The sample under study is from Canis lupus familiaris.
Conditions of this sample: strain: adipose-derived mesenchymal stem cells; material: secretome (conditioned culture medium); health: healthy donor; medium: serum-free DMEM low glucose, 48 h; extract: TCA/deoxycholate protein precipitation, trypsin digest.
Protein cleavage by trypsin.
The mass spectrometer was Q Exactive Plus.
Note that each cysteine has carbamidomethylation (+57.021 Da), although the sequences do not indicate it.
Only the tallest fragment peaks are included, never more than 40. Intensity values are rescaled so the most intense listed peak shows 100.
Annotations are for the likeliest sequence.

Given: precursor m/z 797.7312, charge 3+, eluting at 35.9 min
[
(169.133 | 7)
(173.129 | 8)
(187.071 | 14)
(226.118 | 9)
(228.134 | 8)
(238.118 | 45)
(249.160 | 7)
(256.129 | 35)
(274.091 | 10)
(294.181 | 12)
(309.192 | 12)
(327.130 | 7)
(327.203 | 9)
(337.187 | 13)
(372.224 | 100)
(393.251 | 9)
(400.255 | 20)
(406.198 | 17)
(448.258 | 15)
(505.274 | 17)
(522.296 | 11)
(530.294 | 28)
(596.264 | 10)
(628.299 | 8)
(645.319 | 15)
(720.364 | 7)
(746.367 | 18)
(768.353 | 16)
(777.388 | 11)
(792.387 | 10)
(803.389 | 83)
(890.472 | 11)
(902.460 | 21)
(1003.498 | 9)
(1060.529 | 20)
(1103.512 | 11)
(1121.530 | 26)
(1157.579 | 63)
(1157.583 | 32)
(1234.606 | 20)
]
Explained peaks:
mz,ion
372.224,y4
530.294,y6 +GT
645.319,y7 +D
746.367,y8 +T
803.389,y9 +G
902.460,y10 +V
1003.498,y11 +T
1060.529,y12 +G
1157.579,y13 +P
187.071,b2 +GE
596.264,b7
792.387,b9 +PV
1121.530,b13
1234.606,b14 +L
228.134,y5-H2O++
628.299,y7-NH3
327.130,b4-H2O
1103.512,b13-H2O
226.118,internal PGA
238.118,internal TGP-H2O
256.129,internal TGP
448.258,internal PPGPV
505.274,internal PPGPVG
Leading candidate: GETGPPGPVGSQGLPGTVGTDGTPGAK [firm, 99%]
Precursor mass error: +0.2 ppm; Cleavages seen: 13 of 26; Taxon: Canis lupus; Measured neutral mass: 2390.172 Da; Residues the ladder does not order: G1-E2, T3-G7, P8-V9, G10-G13, G22-T23, P24-K27